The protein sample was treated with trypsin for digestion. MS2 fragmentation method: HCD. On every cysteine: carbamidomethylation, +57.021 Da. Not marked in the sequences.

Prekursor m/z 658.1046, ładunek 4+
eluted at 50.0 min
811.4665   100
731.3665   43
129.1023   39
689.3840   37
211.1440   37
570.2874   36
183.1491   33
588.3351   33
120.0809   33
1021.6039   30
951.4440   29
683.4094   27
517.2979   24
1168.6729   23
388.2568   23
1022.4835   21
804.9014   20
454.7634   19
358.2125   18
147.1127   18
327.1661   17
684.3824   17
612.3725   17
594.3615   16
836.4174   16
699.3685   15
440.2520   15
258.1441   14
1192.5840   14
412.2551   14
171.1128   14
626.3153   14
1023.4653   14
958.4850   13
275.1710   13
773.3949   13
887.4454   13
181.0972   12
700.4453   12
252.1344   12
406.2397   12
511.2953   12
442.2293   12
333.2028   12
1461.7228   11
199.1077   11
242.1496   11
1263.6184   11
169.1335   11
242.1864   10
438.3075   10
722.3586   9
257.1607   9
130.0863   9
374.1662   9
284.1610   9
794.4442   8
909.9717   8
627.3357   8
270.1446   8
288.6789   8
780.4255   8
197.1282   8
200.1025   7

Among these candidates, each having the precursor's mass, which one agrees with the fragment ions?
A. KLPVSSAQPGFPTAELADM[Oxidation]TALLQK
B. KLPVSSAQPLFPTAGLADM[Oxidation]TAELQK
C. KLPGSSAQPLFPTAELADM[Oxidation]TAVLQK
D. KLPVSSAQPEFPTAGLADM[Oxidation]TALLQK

Option B, KLPVSSAQPLFPTAGLADM[Oxidation]TAELQK. b and y ions matched to peaks: 11 for A, 24 for B, 5 for C and 11 for D.

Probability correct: 99%
Labelled peaks: b8 at 811.4665, y14 2+ at 731.3665, y1-H2O at 129.1023, y6 at 689.3840, b4-NH3 2+ at 211.1440, int PVSSAQ at 570.2874, y5 at 588.3351, F immonium at 120.0809, b10 at 1021.6039, y8 at 951.4440, b7 at 683.4094, y4 at 517.2979, b11 at 1168.6729, y3 at 388.2568, y9 at 1022.4835, y15 2+ at 804.9014, b9 2+ at 454.7634, int PLF at 358.2125, y1 at 147.1127, int PTAG at 327.1661, b6 at 612.3725, b6-H2O at 594.3615, y7 at 836.4174, y14-CH4SO 2+ at 699.3685, int PTAGL at 440.2520, y2-NH3 at 258.1441, y11 at 1192.5840, int GL at 171.1128, y9-CH4SO at 958.4850, y2 at 275.1710, y8-CH4SO at 887.4454, int PT-H2O at 181.0972, int PTA-H2O at 252.1344, b8 2+ at 406.2397, int AELQ at 442.2293, b7-H2O 2+ at 333.2028, y14 at 1461.7228, int PT at 199.1077, int LQ at 242.1496, y12 at 1263.6184, int PV-CO at 169.1335, b2 at 242.1864, b4 at 438.3075, y14-H2O 2+ at 722.3586, y2-H2O at 257.1607, y1-NH3 at 130.0863, int SSAQ at 374.1662, int PVS at 284.1610, b8-NH3 at 794.4442, y17 2+ at 909.9717, int PTA at 270.1446, int PV at 197.1282, int AQ at 200.1025